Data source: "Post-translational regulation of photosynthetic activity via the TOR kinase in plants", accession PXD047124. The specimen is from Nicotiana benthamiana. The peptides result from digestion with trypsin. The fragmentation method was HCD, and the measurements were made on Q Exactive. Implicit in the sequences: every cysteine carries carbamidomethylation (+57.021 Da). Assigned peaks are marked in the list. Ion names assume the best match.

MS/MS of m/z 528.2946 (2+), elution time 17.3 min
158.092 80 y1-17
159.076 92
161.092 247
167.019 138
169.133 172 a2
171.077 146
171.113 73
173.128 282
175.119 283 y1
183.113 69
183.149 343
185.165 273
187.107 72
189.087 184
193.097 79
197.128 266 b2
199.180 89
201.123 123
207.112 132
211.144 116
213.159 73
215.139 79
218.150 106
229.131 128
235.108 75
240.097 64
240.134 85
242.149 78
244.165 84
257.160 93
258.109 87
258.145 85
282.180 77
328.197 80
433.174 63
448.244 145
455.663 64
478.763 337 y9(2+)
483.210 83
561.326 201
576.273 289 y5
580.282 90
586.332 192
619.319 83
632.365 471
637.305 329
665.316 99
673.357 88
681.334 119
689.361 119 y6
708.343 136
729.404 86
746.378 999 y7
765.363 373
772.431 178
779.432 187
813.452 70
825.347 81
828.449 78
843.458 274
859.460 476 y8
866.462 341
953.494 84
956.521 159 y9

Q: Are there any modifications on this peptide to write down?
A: No reportable modification.

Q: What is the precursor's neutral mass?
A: The calculation (m/z − 1.00728) × 2 returns 1054.575 Da.

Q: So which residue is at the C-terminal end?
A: R (arginine).

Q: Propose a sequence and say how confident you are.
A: VPIGIGENTR (confidence 99%)

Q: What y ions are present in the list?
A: y1, y5, y6, y7, y8 and y9.

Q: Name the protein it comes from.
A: Glucose-1-phosphate adenylyltransferase (LOC104212497, A0A1U7UVM1, Nicotiana sylvestris), residues 456 to 465; the same sequence is also encoded elsewhere (other genes: 3).